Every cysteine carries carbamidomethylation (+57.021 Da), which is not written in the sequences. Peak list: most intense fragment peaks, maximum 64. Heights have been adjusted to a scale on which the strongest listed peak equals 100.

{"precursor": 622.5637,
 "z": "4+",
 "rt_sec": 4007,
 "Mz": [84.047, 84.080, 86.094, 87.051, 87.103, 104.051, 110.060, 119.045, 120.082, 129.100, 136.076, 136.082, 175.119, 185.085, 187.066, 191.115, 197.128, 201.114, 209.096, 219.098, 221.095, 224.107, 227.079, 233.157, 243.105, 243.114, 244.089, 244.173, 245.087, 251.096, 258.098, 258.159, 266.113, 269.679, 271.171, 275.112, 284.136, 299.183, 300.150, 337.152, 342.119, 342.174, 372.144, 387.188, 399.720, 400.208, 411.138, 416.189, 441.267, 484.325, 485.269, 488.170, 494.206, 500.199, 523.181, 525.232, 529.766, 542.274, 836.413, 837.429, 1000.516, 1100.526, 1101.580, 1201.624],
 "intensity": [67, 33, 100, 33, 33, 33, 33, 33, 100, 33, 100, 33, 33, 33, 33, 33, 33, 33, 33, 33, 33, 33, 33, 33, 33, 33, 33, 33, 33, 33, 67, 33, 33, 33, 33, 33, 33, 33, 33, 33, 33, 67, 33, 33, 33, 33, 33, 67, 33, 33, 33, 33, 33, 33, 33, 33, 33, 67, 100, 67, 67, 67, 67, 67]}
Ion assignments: 175.119 = y1, 836.413 = y7, 1100.526 = y9, 525.232 = b5-NH3, 86.094 = imm(L/I), 120.082 = imm(F), 136.076 = imm(Y)
Peptide call: GLQENQVFAADLTTYGTENFLR [60%]; or other [40%]
Precursor neutral mass: 2486.226 Da

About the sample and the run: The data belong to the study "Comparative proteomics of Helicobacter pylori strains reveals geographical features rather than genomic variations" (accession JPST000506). Sample conditions: organism: Helicobacter pylori. Enzyme: trypsin.